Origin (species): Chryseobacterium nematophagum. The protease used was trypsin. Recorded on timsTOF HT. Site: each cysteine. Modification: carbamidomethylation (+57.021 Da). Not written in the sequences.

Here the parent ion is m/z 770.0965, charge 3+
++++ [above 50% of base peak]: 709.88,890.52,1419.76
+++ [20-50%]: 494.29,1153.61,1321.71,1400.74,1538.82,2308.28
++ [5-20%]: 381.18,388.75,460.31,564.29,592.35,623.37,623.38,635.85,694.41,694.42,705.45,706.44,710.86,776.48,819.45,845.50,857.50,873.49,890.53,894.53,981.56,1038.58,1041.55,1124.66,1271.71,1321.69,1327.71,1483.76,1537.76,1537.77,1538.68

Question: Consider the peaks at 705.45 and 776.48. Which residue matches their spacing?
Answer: The residue matching the gap of 71.03 is alanine (A), residue mass 71.04.

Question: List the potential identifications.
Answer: VKVQHIANPPADGSSIAYTLVK
Conf.: almost certain

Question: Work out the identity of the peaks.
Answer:
460.31	y4
623.38	y5 +Y
694.41	y6 +A
894.53	y8 +SI
981.56	y9 +S
1038.58	y10 +G
1153.61	y11 +D
1321.69	y13 +PA
709.88	y14++ +P
592.35	b5
705.45	b6 +I
776.48	b7 +A
388.75	b7++
890.52	b8 +N
494.29	b9++ +P
635.85	b12++ +PAD
1327.71	b13 +G
1400.74	y14-H2O
873.49	b8-NH3
1483.76	b15-H2O
2308.28	p
381.18	internal PPAD